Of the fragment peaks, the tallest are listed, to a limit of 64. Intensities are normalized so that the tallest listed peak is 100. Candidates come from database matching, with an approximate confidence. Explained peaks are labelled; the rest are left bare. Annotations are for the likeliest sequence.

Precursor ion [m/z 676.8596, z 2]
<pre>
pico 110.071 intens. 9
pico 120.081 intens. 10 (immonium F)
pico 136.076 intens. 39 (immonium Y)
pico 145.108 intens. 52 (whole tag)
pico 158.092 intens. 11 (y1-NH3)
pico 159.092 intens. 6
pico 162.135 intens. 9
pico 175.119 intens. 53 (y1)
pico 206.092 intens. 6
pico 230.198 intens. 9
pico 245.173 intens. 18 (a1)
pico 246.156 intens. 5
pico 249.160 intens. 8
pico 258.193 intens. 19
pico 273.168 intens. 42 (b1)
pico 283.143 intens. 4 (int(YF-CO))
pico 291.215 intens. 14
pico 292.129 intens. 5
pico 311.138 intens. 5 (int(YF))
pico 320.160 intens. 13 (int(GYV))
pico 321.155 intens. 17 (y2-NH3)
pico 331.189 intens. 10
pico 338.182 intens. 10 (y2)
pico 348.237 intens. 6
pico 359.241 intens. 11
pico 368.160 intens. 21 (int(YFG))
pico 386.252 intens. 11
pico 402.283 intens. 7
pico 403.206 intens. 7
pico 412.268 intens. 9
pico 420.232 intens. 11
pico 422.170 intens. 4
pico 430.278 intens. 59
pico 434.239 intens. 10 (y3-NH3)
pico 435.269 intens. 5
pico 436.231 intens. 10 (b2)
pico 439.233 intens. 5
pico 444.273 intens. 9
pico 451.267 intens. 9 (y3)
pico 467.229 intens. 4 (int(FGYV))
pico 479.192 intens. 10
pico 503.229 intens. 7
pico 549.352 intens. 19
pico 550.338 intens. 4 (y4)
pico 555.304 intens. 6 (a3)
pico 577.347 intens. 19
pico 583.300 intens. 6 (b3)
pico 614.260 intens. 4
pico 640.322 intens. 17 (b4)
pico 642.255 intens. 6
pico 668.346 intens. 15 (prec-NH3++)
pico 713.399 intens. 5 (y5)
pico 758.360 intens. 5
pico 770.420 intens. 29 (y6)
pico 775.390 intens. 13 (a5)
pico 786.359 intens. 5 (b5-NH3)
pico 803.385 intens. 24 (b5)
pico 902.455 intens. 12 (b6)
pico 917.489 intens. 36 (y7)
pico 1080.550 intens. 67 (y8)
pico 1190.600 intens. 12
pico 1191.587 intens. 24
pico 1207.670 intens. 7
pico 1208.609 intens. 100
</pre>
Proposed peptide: [iTRAQ4plex]-QYFGYVLYR (confidence 99%)
PTMs: an iTRAQ 4-plex tag on the N-terminus | Molecular formula: C64[13C]3H93N14[15N]O15 | Calculated mass: 1351.7047 Da | Precursor mass error: -0.0 ppm | Explained intensity: 55% | Cleavages seen: 8 of 8 | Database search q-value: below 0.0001 | Precursor neutral mass: 1351.705 Da

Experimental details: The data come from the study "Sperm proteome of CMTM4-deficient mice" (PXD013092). The sample was sourced from Mus musculus. Conditions of this sample: material: sperm; itraq mix: Cmtm4 knockout and wild type. The digest was prepared with trypsin. Instrument | Q Exactive.